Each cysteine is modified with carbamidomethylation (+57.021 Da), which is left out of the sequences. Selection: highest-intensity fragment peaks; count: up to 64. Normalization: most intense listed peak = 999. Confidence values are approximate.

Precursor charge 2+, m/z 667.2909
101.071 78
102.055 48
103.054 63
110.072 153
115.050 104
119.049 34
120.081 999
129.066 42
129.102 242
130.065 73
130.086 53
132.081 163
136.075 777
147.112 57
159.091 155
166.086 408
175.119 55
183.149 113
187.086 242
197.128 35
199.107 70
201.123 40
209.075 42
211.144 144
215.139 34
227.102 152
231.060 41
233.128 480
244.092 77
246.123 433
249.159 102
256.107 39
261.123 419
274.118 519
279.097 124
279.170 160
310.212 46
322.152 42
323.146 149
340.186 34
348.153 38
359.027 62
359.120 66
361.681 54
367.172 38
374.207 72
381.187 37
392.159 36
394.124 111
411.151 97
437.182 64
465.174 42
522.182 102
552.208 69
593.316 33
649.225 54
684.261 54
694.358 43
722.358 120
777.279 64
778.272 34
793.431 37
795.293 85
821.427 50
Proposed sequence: SWYDDQPYIF
Est. probability: 0.50
Not ruled out: SWYDDQPYLF (0.50)
The sequence fits with Ile and with Leu.
Peak labels under the best match: imm. Q 101.071 | imm. F 120.081 | imm. Y 136.075 | imm. W 159.091 | y1 166.086 | int(DD) 231.060 | int(PY-28) 233.128 | int(DQ) 244.092 | a2 246.123 | b2-18 256.107 | int(PY) 261.123 | b2 274.118 | int(YD) 279.097 | y2 279.170 | int(DDQ) 359.120 | int(PYI) 374.207 | int(YDD) 394.124 | b3 437.182 | int(WYD) 465.174 | int(YDDQ) 522.182 | b4 552.208 | b5-18 649.225 | b6-18 777.279 | b6-17 778.272 | b6 795.293

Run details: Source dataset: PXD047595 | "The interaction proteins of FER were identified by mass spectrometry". The biological source of the sample is Arabidopsis thaliana. The proteins were cleaved with trypsin. Measured on Q Exactive Plus (HCD).